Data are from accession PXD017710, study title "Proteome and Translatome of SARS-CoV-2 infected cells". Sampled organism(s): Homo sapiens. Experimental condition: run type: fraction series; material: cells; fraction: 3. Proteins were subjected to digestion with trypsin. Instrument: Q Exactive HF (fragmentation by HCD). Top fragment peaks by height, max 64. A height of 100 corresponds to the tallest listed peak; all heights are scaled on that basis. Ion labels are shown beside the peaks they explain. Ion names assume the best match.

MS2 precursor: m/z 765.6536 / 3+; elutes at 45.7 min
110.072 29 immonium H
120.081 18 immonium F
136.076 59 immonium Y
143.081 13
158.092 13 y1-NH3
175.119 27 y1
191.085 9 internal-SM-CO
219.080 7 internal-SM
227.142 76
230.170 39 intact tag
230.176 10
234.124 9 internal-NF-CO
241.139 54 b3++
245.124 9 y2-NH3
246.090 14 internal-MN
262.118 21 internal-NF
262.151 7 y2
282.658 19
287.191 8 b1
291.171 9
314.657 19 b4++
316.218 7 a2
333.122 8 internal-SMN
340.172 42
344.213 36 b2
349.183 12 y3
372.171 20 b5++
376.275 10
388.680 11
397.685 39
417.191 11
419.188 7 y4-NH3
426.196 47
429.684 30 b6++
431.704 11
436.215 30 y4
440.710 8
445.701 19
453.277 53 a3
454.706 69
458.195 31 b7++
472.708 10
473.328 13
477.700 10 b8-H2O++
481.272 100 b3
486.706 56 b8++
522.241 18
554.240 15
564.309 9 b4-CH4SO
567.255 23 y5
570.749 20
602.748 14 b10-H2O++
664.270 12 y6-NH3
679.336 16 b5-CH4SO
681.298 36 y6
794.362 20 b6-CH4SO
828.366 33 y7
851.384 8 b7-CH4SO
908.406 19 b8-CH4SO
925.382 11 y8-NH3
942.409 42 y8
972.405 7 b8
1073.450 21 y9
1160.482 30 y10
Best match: (+229.16)-GGHM(+15.99)DDGGYSMNFNMSSSR
Certainty: 99%
Lower-ranked matches: none
Modifications: a TMT 6/10/11-plex tag on the N-terminus and oxidation on M4; Formula: C89[13C]4H140N27[15N]O34S3; Calculated monoisotopic mass: 2293.9353 Da; Precursor error: +1.6 ppm; Backbone bonds with an ion: 18 of 18; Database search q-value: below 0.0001; Measured neutral mass: 2293.939 Da